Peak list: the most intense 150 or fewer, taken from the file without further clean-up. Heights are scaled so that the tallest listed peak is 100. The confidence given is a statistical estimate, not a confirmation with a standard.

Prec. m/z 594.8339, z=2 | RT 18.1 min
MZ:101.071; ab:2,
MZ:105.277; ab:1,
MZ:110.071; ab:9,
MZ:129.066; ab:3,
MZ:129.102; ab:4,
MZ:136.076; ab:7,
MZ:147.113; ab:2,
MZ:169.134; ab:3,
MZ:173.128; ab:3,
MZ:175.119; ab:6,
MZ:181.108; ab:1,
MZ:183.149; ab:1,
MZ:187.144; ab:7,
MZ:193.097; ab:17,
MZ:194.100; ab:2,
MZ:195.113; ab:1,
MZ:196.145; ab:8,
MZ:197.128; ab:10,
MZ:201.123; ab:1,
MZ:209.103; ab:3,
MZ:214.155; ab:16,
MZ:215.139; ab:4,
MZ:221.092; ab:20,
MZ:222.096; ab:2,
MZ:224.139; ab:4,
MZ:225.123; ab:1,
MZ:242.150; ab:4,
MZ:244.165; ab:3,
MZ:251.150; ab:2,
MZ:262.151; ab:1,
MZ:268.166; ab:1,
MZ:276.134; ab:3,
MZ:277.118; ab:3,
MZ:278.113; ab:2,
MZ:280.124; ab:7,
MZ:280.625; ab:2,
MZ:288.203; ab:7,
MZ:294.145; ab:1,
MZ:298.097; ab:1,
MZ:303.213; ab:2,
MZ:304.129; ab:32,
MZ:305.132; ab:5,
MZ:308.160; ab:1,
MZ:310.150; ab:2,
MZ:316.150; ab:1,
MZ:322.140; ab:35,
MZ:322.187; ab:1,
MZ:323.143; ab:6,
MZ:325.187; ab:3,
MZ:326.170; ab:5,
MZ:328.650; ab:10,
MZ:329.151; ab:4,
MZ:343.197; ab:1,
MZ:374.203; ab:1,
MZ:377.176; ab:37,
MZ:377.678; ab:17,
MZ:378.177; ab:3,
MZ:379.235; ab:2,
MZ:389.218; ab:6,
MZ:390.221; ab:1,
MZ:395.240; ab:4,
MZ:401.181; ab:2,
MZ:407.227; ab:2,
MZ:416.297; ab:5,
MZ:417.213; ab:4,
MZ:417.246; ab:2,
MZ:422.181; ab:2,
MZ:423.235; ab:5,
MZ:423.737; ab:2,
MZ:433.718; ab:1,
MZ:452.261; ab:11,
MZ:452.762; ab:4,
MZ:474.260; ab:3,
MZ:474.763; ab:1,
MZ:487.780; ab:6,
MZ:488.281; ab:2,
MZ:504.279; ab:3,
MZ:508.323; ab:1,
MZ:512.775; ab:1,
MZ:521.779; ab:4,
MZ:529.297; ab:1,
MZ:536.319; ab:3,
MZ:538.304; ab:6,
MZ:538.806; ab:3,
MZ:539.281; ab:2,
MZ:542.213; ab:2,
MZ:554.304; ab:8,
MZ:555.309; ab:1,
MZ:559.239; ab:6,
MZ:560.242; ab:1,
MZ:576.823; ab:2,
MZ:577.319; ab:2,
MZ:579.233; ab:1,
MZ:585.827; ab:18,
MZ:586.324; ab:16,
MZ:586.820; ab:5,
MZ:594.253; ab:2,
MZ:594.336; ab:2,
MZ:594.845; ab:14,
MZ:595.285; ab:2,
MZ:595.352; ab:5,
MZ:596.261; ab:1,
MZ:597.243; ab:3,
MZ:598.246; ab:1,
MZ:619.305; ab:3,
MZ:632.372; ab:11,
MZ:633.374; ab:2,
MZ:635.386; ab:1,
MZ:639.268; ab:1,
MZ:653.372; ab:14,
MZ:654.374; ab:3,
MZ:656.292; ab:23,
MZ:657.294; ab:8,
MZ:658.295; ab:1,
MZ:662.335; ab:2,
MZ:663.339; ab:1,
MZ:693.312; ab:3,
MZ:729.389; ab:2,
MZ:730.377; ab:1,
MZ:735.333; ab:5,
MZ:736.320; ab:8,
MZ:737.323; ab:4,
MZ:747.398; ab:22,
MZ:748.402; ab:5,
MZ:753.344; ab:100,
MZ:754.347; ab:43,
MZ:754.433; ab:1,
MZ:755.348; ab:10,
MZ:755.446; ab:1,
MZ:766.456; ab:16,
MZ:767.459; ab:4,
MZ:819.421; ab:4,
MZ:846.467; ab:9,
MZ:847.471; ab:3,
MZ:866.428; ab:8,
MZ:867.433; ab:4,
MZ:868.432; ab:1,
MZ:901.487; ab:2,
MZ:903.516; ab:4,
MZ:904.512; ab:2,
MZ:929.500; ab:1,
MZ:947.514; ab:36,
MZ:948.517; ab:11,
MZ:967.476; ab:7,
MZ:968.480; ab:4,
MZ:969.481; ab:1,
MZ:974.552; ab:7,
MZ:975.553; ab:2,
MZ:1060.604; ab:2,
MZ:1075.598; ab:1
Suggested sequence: QITVDSEIRK
Assignment confidence: 0.99
Mods: none
Theoretical neutral mass: 1187.6510 Da
Matched intensity: 22%
Bonds covered: 8 of 9
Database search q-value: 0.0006
Protein's organism: Homo sapiens
Measured neutral mass: 1187.653 Da
Residues whose order the peaks leave open: S6-E7
Ion assignments: 947.514 = y8+, 747.398 = y6+, 585.827 = precursor-H2O++, 586.324 = precursor-H2O++ isotope, 214.155 = a2+, 632.372 = y5+, 948.517 = y8+ isotope, 846.467 = y7+, 326.170 = b3-NH3+, 416.297 = y3+, 748.402 = y6+ isotope, 586.820 = precursor-H2O++ 2nd isotope, 521.779 = b9++, 129.102 = y1-H2O+, 242.150 = b2+, 224.139 = b2-H2O+, 474.260 = y8++, 847.471 = y7+ isotope, 325.187 = b3-H2O+, 633.374 = y5+ isotope, 147.113 = y1+, 303.213 = y2+, 539.281 = b5-H2O+, 101.071 = a1+, 729.389 = y6-H2O+, 1060.604 = y9+, 512.775 = b9-H2O++, 225.123 = b2-NH3+, 474.763 = y8++ isotope, 316.150 = int(TVD), 374.203 = y6++, 730.377 = y6-NH3+, 343.197 = b3+, 929.500 = y8-H2O+
Likely also present: ITAHLVHELR (2+), giving 175.119 = y1+, 215.139 = b2+, 288.203 = y2+, 417.246 = y3+, 423.235 = b4+, 536.319 = b5+, 554.304 = y4+, 635.386 = b6+, 653.372 = y5+, 766.456 = y6+, 901.487 = b8+, 903.516 = y7+, 974.552 = y8+, 1075.598 = y9+

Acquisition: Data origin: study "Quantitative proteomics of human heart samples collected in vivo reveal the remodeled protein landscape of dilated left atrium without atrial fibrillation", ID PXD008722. Sample: Homo sapiens. Recorded for this sample: material: right atrium biopsy; clinical group: mitral valve regurgitation; fraction: 7. Protease: trypsin. Instrument: Q Exactive, HCD.